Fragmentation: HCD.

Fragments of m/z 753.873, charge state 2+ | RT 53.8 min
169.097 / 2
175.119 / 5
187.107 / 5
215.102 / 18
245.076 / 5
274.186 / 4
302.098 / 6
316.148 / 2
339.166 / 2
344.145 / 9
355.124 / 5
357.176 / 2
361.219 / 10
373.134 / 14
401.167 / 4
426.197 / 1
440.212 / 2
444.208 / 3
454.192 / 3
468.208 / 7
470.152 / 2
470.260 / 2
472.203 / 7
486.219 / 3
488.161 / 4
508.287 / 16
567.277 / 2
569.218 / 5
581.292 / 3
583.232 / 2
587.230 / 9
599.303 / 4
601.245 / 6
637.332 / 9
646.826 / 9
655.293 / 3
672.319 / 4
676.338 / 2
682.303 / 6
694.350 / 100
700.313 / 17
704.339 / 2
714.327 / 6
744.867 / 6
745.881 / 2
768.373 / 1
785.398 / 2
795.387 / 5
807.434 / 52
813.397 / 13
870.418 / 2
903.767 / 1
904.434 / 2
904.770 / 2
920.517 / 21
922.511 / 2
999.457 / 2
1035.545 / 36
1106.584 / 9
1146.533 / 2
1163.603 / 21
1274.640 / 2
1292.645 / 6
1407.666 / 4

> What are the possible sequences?
VDEGADLLGEFSVR (0.99)

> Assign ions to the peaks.
ion	m/z
y1	175.119
a2	187.107
b2	215.102
internal DE	245.076
y2	274.186
internal DEG	302.098
a3	316.148
b3	344.145
internal GADL	357.176
y3	361.219
internal DEGA	373.134
b4	401.167
a5	444.208
b5-H2O	454.192
b5	472.203
y4	508.287
b6-H2O	569.218
b6	587.230
y5	637.332
y12^2+	646.826
a7	672.319
y6-H2O	676.338
b7-H2O	682.303
y6	694.350
b7	700.313
y13^2+	704.339
prec-H2O^2+	744.867
a8	785.398
b8-H2O	795.387
y7	807.434
b8	813.397
b9	870.418
y8	920.517
b10	999.457
y9	1035.545
y10	1106.584
b11	1146.533
y11	1163.603
y12-H2O	1274.640
y12	1292.645
y13	1407.666

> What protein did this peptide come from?
C-Jun-amino-terminal kinase-interacting protein 3 (MAPK8IP3, Q9UPT6), residues 397 to 410.